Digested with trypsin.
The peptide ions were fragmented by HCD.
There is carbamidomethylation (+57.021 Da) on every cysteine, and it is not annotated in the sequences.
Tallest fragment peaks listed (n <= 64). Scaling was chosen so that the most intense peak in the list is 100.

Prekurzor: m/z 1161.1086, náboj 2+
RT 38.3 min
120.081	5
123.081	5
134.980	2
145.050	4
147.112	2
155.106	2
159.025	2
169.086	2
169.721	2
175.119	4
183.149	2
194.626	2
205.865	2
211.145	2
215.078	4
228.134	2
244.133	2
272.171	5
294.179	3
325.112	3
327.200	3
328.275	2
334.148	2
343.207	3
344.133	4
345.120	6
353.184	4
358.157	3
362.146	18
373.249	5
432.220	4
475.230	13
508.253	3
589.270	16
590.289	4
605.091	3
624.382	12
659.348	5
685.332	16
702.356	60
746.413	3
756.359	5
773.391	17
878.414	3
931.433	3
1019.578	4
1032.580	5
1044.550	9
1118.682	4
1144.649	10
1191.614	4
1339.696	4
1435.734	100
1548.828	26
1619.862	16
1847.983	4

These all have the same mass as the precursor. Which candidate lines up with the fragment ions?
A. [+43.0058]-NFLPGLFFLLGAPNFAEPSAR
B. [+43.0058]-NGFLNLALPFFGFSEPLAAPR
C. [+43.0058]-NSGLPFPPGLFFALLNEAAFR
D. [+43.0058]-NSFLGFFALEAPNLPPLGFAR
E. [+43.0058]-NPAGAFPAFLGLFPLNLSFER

B
Matched b and y ions by option: 1 for A, 15 for B, 2 for C, 1 for D and 1 for E.

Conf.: 0.99
Identified fragments: 175.119 y1; 272.171 y2; 343.207 y3; 624.382 y6; 1044.550 y10; 1191.614 y11; 1435.734 y13; 1548.828 y14; 1619.862 y15; 215.078 b2; 362.146 b3; 475.230 b4; 589.270 b5; 702.356 b6; 773.391 b7; 344.133 b3-H2O; 345.120 b3-NH3; 685.332 b6-NH3; 756.359 b7-NH3; 334.148 a3; 183.149 LP-CO internal; 211.145 LP internal; 228.134 LN internal; 432.220 GFLN internal; 120.081 imm. F